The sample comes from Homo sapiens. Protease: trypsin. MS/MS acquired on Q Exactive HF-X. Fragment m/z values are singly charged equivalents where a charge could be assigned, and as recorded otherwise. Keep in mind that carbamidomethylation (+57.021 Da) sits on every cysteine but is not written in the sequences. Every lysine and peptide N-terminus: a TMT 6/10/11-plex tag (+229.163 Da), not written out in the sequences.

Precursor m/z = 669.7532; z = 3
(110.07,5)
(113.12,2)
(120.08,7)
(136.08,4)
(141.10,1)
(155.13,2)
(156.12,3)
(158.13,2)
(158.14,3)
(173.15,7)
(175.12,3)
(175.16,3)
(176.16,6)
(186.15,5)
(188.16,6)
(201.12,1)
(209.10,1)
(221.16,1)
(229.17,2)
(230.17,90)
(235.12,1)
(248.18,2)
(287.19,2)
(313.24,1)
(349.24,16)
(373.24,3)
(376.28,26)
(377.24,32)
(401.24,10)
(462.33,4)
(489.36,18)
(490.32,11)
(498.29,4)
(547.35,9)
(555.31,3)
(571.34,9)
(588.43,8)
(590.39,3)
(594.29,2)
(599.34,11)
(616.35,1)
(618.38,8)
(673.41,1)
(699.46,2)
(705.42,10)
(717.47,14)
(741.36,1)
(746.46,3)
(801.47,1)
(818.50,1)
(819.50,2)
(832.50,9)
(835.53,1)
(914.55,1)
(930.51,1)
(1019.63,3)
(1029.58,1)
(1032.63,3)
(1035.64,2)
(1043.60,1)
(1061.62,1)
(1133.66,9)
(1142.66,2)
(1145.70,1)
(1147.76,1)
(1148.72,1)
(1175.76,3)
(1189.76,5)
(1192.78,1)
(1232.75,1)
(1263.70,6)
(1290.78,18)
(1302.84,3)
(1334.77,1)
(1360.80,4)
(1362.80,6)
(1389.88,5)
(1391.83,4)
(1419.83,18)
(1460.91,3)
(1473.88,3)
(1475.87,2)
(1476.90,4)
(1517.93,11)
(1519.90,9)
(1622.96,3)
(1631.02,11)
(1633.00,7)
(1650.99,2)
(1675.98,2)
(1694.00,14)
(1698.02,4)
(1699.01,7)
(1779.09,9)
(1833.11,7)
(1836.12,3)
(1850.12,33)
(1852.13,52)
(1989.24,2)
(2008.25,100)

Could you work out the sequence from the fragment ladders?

Neutral precursor mass: 2006.238 Da, from m/z 669.7532 at charge 3+.

Here is the y series, read from the C-terminus and starting from water plus a proton (19.018):
y1 376.28: +357.26 = K(+229.16)
y2 489.36: +113.08 = L/I
y3 588.43: +99.07 = V
y4 717.47: +129.04 = E
y5 832.50: +115.03 = D
y6 1189.76: +357.26 = K(+229.16)
y7 1302.84: +113.08 = L/I
y8 1389.88: +87.04 = S
y9 1460.91: +71.03 = A
y10 1517.93: +57.02 = G
y11 1631.02: +113.09 = L/I
Last y -> MH+ (whole peptide): 376.23 = F with the terminal +229.16

b ladder as read from the N-terminus, with a proton (1.007) as the base:
b1 377.24: +376.23 = F with the terminal +229.16
b2 490.32: +113.08 = L/I
b3 547.35: +57.03 = G
b4 618.38: +71.03 = A
b5 705.42: +87.04 = S
b6 818.50: +113.08 = L/I
b7 1175.76: +357.26 = K(+229.16)
b8 1290.78: +115.02 = D
b9 1419.83: +129.05 = E
Final b -> MH+ less water: 569.40 = a gap of unknown composition

The assignment is FLGASLKDEVLK, and calculation gives its mass as 2006.238 Da. The mass differences alone cannot distinguish L from I.

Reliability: 99%
Peak identities: 120.08 Imm-F; 230.17 intact tag; 349.24 a1; 376.28 y1; 377.24 b1; 462.33 a2; 489.36 y2; 490.32 b2; 547.35 b3; 588.43 y3; 590.39 a4; 618.38 b4; 673.41 SLKD internal; 699.46 y4-H2O; 705.42 b5; 717.47 y4; 818.50 b6; 819.50 b6+i; 832.50 y5; 1147.76 a7; 1175.76 b7; 1189.76 y6; 1290.78 b8; 1302.84 y7; 1389.88 y8; 1391.83 a9; 1419.83 b9; 1460.91 y9; 1517.93 y10; 1631.02 y11